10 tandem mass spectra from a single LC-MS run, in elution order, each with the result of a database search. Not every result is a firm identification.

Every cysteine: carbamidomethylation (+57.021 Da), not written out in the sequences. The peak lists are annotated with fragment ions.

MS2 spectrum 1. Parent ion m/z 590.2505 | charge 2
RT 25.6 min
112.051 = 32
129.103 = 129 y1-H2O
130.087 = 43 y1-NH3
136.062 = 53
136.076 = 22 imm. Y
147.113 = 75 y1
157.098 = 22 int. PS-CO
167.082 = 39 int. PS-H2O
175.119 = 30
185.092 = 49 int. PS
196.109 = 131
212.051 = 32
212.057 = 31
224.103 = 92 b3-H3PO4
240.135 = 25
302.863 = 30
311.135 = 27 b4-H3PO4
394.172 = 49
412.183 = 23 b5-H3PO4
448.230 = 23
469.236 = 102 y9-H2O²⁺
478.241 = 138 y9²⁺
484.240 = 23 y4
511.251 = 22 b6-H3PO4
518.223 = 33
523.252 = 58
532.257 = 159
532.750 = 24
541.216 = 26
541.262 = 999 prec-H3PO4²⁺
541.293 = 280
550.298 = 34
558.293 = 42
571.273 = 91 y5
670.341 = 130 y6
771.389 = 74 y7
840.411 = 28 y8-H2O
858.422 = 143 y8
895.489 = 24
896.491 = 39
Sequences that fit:
1. GS(ph)PSTVSSSYK (highly likely, 95%)
Mods: phosphorylation on S2 | Monoisotopic mass: 1178.4856 Da | Source protein: Neurofilament medium polypeptide (NEFM, P07197) | Species: Homo sapiens

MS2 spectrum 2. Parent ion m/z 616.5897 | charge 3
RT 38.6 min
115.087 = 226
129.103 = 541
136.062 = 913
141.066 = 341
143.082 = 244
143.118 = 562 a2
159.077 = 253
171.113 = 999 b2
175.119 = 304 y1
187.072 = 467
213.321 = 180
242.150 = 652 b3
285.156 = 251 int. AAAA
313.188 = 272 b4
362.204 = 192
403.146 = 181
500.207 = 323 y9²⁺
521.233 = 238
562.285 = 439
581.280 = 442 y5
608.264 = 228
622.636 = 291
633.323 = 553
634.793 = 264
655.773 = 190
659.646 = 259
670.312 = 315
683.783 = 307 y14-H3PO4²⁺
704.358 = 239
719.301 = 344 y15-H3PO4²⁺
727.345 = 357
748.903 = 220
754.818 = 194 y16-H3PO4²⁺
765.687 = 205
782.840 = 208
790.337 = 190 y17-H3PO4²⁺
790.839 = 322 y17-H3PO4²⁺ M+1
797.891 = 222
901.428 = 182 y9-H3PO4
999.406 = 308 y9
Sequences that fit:
1. VAAAAGSGPS(ph)PPGS(ph)PGHDR (about even, 60%)
2. VAAAAGS(ph)GPSPPGS(ph)PGHDR (less likely, 30%)
Same sequence; the site is what is uncertain.
Source protein: Phosphatidylinositol 4-kinase type 2-alpha (PI4K2A, Q9BTU6) | Species: Homo sapiens

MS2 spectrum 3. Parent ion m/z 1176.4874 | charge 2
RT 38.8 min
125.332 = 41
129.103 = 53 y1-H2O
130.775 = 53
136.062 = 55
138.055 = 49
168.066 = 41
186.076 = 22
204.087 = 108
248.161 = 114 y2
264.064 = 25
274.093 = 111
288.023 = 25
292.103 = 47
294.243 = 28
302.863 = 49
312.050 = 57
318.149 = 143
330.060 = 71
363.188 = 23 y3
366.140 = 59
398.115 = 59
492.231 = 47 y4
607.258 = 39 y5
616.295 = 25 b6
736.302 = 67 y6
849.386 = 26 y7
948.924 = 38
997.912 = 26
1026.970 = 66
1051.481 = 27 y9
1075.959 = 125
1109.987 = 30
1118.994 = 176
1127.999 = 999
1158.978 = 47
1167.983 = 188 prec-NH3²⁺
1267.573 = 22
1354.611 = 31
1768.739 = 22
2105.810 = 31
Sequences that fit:
1. SDGVKESSES(ph)TNTTIEDEDTK (less likely, 35%)
2. SDGVKES(ph)SESTNTTIEDEDTK (less likely, 20%)
3. SDGVKESS(ph)ESTNTTIEDEDTK (less likely, 15%)
4. SDGVKESSEST(ph)NTTIEDEDTK (less likely, 15%)
Same sequence; the site is what is uncertain.
Source protein: Calcium/calmodulin-dependent protein kinase type II subunit alpha (CAMK2A, Q9UQM7) | Species: Homo sapiens

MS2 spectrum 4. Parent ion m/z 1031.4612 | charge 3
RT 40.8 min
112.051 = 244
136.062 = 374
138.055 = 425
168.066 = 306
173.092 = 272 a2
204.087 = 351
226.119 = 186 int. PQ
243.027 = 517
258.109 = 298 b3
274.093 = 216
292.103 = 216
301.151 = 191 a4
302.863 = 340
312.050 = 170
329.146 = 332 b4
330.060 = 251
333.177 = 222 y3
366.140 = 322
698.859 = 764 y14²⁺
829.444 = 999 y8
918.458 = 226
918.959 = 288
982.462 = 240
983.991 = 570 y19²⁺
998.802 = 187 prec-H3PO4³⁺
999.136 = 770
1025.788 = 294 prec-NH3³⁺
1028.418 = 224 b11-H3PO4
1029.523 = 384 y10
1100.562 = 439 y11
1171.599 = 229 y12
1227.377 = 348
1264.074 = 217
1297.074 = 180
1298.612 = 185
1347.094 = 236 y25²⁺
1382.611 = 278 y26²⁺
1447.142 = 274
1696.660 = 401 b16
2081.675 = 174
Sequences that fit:
1. AEGAATEEEGT(ph)PKESEPQAAAEPAEAKEGK (about even, 60%)
2. AEGAAT(ph)EEEGTPKESEPQAAAEPAEAKEGK (less likely, 30%)
Same sequence; the site is what is uncertain.
Source protein: Brain acid soluble protein 1 (BASP1, P80723) | Species: Homo sapiens

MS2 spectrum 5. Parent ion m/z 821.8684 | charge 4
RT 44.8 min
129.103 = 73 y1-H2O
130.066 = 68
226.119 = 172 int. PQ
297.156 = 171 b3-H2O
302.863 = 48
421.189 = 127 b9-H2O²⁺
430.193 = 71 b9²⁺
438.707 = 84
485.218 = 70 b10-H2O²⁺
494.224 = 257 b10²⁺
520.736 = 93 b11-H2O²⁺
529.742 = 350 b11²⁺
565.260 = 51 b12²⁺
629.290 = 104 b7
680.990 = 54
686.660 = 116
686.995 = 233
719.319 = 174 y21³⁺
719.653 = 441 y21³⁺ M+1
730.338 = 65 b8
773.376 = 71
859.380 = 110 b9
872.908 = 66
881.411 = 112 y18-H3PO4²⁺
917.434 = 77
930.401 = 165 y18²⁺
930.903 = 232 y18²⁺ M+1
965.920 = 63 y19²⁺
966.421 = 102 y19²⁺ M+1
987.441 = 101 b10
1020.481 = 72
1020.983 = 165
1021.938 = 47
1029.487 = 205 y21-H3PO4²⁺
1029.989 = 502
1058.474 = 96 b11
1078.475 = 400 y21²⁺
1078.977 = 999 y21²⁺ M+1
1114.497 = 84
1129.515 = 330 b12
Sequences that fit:
1. KGEGDAATEQAAPQAPASSEEKAGSAETES(ph)ATK (less likely, 30%)
2. KGEGDAATEQAAPQAPASSEEKAGSAETESAT(ph)K (less likely, 20%)
3. KGEGDAATEQAAPQAPASSEEKAGSAET(ph)ESATK (less likely, 15%)
4. KGEGDAATEQAAPQAPASSEEKAGS(ph)AETESATK (less likely, 15%)
Same sequence; the site is what is uncertain.
Source protein: Neuromodulin (GAP43, P17677) | Species: Homo sapiens

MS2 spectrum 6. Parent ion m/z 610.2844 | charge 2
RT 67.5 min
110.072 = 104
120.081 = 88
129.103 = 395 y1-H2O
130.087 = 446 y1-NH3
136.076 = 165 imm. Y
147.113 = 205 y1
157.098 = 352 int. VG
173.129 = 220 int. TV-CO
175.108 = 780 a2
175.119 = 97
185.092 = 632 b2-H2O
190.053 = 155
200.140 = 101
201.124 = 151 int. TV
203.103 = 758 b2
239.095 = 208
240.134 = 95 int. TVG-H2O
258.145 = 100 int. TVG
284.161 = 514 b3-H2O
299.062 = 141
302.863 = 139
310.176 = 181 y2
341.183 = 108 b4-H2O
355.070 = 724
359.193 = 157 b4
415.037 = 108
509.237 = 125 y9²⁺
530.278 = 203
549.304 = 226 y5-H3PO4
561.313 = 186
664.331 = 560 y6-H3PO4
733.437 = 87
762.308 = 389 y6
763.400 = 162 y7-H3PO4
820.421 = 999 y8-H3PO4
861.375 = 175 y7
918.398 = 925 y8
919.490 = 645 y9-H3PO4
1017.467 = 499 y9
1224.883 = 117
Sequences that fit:
1. TTVGVDGS(ph)LYK (almost certain, 99%)
Mods: phosphorylation on S8 | Monoisotopic mass: 1218.5533 Da | Source protein: Hexokinase-1 (HK1, P19367) | Species: Homo sapiens

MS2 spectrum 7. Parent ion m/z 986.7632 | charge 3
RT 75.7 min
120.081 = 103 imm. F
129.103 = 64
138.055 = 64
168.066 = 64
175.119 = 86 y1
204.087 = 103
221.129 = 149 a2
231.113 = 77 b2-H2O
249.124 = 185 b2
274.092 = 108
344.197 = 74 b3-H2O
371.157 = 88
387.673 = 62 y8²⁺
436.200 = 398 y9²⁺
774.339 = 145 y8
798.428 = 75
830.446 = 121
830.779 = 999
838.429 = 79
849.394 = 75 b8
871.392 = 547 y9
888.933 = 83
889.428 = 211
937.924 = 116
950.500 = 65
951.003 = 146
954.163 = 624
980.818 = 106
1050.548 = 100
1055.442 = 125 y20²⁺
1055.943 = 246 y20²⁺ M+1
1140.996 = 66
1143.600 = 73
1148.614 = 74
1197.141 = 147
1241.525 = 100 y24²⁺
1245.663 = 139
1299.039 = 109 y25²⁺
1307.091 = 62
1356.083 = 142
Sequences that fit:
1. FTIDSDAVSASSPEKES(ph)QQPPGGGDTDR (about even, 50%)
2. FTIDSDAVSASS(ph)PEKESQQPPGGGDTDR (less likely, 25%)
3. FTIDSDAVSAS(ph)SPEKESQQPPGGGDTDR (less likely, 5%)
Same sequence; the site is what is uncertain.
Source protein: Rho guanine nucleotide exchange factor TIAM1 (TIAM1, Q13009) | Species: Homo sapiens

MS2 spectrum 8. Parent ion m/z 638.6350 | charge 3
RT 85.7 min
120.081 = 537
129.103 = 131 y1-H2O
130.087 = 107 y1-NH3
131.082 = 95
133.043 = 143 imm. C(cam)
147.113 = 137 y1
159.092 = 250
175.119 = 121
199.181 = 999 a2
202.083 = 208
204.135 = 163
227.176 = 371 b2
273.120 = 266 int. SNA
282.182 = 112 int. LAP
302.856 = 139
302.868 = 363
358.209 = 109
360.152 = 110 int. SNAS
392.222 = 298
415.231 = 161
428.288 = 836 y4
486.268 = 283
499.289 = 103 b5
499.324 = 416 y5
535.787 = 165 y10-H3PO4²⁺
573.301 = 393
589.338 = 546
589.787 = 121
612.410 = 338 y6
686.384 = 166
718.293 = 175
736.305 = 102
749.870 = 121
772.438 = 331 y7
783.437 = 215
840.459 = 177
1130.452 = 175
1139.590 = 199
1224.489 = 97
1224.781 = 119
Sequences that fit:
1. IISNASCTT(ph)NCLAPLAK (about even, 60%)
2. IISNASCT(ph)TNCLAPLAK (less likely, 35%)
Same sequence; the site is what is uncertain.
Source protein: Glyceraldehyde-3-phosphate dehydrogenase (GAPDH, P04406) | Species: Homo sapiens

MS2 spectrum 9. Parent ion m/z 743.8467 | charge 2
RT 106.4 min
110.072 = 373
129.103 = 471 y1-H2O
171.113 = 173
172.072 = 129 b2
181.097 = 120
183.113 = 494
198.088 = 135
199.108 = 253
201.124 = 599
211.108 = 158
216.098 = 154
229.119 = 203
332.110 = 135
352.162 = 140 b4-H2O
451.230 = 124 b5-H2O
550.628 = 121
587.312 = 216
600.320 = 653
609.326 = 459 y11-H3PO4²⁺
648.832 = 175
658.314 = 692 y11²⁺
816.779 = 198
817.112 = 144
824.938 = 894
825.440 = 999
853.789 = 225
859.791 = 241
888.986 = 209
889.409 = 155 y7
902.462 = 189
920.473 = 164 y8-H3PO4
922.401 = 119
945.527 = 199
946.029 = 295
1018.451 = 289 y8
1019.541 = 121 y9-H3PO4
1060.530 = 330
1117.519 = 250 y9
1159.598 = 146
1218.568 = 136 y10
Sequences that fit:
1. GNPTVEVDLFTS(ph)K (more likely than not, 65%)
2. GNPTVEVDLFT(ph)SK (less likely, 25%)
Same sequence; the site is what is uncertain.
Source protein: Alpha-enolase (ENO1, P06733) | Species: Homo sapiens

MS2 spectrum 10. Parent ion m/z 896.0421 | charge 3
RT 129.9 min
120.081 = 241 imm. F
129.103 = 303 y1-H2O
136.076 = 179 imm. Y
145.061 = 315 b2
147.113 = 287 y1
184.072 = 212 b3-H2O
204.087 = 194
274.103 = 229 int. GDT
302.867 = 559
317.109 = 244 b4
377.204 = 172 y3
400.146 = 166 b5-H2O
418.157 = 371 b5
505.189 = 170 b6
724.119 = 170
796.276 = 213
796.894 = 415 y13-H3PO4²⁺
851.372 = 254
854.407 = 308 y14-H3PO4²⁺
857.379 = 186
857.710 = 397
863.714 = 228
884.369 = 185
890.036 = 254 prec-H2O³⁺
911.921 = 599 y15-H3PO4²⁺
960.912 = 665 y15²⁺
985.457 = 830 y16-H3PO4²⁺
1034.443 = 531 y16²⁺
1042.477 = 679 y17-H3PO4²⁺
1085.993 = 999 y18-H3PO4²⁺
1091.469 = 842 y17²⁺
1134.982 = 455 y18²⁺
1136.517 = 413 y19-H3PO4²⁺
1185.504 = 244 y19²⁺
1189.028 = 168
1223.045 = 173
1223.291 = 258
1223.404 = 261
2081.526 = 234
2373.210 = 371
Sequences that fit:
1. GSGDTSNFDDYEEEDIRVS(ph)ITEK (highly likely, 90%)
Mods: phosphorylation on S19 | Monoisotopic mass: 2685.0967 Da | Source protein: cAMP-dependent protein kinase catalytic subunit beta (PRKACB, P22694) | Species: Homo sapiens

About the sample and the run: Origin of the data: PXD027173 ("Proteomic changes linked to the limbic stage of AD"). The specimen is from Homo sapiens. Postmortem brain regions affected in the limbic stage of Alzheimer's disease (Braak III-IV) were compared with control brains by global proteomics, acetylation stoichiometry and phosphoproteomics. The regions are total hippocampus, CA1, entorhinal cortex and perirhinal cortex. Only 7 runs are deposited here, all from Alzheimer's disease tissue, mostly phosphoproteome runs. The sample was digested using trypsin. The fragmentation method was HCD, and the measurements were made on Q Exactive HF.